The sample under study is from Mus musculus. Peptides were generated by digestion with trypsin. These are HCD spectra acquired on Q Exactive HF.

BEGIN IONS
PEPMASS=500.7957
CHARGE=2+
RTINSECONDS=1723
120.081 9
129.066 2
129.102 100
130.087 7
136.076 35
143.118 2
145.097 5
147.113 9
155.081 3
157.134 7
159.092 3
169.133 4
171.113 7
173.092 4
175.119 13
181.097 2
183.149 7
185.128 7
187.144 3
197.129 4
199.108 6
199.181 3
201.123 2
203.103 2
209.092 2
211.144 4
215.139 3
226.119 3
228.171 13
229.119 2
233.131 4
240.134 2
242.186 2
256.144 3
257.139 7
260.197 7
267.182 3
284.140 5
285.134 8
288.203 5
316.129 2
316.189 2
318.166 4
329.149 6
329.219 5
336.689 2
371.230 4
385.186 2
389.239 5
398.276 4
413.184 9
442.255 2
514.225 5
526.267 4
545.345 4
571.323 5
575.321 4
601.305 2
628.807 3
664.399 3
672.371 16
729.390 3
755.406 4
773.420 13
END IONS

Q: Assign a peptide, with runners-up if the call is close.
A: VKTPWELK, 99%

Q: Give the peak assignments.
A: 129.10 -> y1-H2O+; 130.09 -> y1-NH3+; 147.11 -> y1+; 159.09 -> imm W; 211.14 -> b2-NH3+; 228.17 -> b2+; 242.19 -> y2-H2O+; 260.20 -> y2+; 329.22 -> b3+; 336.69 -> y5++; 371.23 -> y3-H2O+; 385.19 -> internal-TPW; 389.24 -> y3+; 413.18 -> internal-PWE; 442.26 -> y7-H2O++; 526.27 -> internal-PWEL; 575.32 -> y4+; 672.37 -> y5+; 755.41 -> y6-H2O+; 773.42 -> y6+

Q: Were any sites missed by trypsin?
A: 1, after K2.

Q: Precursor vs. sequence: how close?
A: The calculated m/z equals 500.7949; accordingly, the error equals +1.5 ppm.

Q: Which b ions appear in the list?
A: b2 and b3.